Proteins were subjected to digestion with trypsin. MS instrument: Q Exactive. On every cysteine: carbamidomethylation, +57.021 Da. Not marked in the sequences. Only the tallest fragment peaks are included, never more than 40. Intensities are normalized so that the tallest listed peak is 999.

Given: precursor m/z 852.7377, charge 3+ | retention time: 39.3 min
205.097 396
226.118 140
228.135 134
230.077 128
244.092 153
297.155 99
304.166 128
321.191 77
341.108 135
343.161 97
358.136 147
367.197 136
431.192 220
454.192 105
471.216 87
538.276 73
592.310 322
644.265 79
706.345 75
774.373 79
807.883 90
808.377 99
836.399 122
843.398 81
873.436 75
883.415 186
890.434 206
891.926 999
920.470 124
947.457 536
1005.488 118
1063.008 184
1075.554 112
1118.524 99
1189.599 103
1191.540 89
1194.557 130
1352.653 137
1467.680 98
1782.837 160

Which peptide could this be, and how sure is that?
FGVQDNLPAFDYNKGPSNPQGYK (0.90)

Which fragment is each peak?
205.097 b2
226.118 PQ internal
228.135 VQ internal
230.077 DN internal
244.092 QD internal
304.166 b3
343.161 VQD internal
358.136 QDN internal
367.197 y3
431.192 PAFD internal
471.216 QDNL internal
538.276 y10²⁺
592.310 y5
644.265 b6-NH3
706.345 y6
774.373 b7
807.883 y14²⁺
843.398 y15²⁺
883.415 y16-NH3²⁺
890.434 y8
891.926 y16²⁺
947.457 y9
1005.488 y18²⁺
1063.008 y19²⁺
1075.554 y10
1118.524 y20-NH3²⁺
1189.599 y11
1352.653 y12
1467.680 y13
1782.837 y16